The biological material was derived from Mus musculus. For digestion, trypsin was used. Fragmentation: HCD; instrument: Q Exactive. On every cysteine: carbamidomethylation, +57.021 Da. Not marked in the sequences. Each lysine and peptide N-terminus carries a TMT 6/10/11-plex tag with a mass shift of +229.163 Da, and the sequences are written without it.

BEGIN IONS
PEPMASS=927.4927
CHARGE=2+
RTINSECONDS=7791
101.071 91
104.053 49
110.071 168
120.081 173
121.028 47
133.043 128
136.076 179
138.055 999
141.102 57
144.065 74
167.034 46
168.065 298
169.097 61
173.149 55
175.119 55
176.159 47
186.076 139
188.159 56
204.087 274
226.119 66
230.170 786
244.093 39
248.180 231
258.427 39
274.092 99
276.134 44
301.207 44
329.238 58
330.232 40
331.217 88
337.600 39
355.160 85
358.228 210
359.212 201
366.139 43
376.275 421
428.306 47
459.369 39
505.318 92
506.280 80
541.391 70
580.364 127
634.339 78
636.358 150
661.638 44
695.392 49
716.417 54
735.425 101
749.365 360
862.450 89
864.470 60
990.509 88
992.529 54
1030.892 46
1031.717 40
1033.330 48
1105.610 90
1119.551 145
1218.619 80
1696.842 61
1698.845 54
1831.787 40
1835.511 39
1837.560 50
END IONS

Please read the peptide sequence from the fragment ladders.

Given a precursor m/z of 927.4927 and a charge of 2+, the neutral mass equals 1852.971 Da.

From the C-terminus, the y series, with water plus one proton (19.018) as its origin:
y1 376.275: +357.257 = K(+229.16)
y2 505.318: +129.043 = E
y3 636.358: +131.040 = M
y4 735.425: +99.067 = V
y5 864.470: +129.045 = E
y6 992.529: +128.059 = Q
y7 1105.610: +113.081 = L/I
The whole peptide (MH+) lies 748.37 above the last y ion, matching an unread stretch

b series from the N-terminal end, starting value H+ (1.007):
b1 359.212: +358.205 = E with the terminal +229.16
b2 506.280: +147.068 = F
b3 634.339: +128.059 = Q
b4 749.365: +115.026 = D
b5 862.450: +113.085 = L/I
b6 990.509: +128.059 = Q
b7 1119.551: +129.042 = E
b8 1218.619: +99.068 = V
How far from the last b ion to MH+ minus water? 617.35 = an unread stretch

Assigned peptide EFQDLQEVMEK, theoretical mass 1852.965 Da. Telling L from I takes more than these masses.

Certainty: 0.99
Ions assigned: 230.170 -> tag ion; 376.275 -> y_1; 749.365 -> b_4; 359.212 -> b_1; 120.081 -> immonium F; 636.358 -> y_3; 1119.551 -> b_7; 735.425 -> y_4; 505.318 -> y_2; 101.071 -> immonium Q; 1105.610 -> y_7; 862.450 -> b_5; 331.217 -> a_1; 990.509 -> b_6; 1218.619 -> b_8; 506.280 -> b_2; 634.339 -> b_3; 864.470 -> y_5; 992.529 -> y_6; 104.053 -> immonium M